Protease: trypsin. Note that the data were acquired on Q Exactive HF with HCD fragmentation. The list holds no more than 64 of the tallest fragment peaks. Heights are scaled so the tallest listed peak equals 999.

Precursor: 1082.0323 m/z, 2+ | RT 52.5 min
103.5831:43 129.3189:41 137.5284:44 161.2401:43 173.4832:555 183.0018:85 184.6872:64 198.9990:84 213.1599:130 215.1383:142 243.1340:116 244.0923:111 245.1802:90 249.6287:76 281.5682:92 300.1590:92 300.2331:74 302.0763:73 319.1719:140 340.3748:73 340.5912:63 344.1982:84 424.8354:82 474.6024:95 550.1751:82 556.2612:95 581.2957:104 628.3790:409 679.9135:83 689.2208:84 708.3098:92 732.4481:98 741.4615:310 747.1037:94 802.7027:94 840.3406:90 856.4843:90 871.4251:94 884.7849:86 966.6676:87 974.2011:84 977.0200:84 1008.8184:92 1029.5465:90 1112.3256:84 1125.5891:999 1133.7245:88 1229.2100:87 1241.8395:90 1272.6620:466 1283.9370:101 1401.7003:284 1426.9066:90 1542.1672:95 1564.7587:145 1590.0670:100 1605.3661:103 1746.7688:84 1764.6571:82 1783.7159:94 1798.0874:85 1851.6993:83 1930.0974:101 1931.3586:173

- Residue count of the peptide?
  The peptide has 19 residues.

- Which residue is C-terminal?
  Serine (S)

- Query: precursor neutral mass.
  A neutral mass of 2162.050 Da follows from (m/z − 1.00728) × 2.

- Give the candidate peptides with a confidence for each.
  ELLNEYEFPGDDIPVIRGS (prob. 99%)

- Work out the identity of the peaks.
  a2+ = 215.1383, b2+ = 243.1340, y3+ = 319.1719, b5-H2O+ = 581.2957, y6+ = 628.3790, y7+ = 741.4615, y8+ = 856.4843, y11+ = 1125.5891, y12+ = 1272.6620, y13+ = 1401.7003, y14+ = 1564.7587

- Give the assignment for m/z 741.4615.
  m/z 741.4615, ion y7+, the last 7 residues (IPVIRGS), charge 1+.

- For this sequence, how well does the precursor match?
  From the calculated m/z, 1082.0339, an error of -1.4 ppm follows.

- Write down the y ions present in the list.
  y3, y6, y7, y8, y11, y12, y13 and y14.